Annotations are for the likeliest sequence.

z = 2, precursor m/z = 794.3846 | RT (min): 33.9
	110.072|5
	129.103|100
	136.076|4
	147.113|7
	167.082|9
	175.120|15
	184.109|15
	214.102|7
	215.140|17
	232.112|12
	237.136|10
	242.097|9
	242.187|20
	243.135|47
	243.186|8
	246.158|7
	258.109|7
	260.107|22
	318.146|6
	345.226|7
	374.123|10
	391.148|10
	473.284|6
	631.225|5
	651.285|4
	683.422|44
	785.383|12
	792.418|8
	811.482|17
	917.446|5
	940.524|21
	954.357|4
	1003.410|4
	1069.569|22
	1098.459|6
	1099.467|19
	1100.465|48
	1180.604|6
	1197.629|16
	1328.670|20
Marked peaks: 683.422 -> y6; 1069.569 -> y9; 260.107 -> b2; 940.524 -> y8; 1328.670 -> y11; 811.482 -> y7; 1197.629 -> y10; 175.120 -> y1; 785.383 -> parent-H2O++; 232.112 -> a2; 391.148 -> b3; 374.123 -> b3-NH3; 242.097 -> b2-H2O; 246.158 -> y2; 345.226 -> y3; 258.109 -> internal-QE; 1180.604 -> y10-NH3; 473.284 -> y4; 1098.459 -> b9-NH3; 631.225 -> b5-NH3
Proposed peptide: QMMQEEQPLQVAR [0.99]
Mods: none
Calculated monoisotopic mass: 1586.7545 Da
Measured neutral mass: 1586.755 Da
Order not fixed by the main ion series: Q1-M2, P8-L9

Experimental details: Peptides were generated by digestion with trypsin. Fragmented using HCD.